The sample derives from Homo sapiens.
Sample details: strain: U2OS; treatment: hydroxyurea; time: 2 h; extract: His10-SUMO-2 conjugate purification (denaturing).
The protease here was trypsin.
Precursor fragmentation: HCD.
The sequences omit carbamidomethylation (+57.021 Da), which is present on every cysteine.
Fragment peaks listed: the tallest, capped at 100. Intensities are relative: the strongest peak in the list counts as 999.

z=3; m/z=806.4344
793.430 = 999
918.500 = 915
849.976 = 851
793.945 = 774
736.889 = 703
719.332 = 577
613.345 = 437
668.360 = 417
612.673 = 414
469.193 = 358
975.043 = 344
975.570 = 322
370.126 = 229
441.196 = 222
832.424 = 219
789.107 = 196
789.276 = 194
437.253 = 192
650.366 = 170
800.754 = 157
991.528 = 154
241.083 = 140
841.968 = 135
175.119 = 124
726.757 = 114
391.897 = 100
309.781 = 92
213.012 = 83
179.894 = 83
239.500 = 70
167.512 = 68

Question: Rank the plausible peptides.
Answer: (pyro)-QEEVLHILHGLGWTLRDYVR
Match confidence: secure, 99%

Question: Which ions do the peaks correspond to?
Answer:
175.12: y1
437.25: y3
668.36: y11^2+
736.89: y12^2+
793.43: y13^2+
849.98: y14^2+
918.50: y15^2+
975.04: y16^2+
241.08: b2
370.13: b3
469.19: b4
719.33: b6
832.42: b7
441.20: a4
800.75: prec-NH3^3+

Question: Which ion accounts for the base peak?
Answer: The peak at m/z 793.430 is assigned to y13^2+, which represents the last 13 residues (LHGLGWTLRDYVR), charge 2+.

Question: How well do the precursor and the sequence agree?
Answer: By calculation the m/z is 806.4290, which means an error of +6.7 ppm.

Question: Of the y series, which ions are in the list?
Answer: y1, y3, y11, y12, y13, y14, y15 and y16.

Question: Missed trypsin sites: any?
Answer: After R16; 1 in total.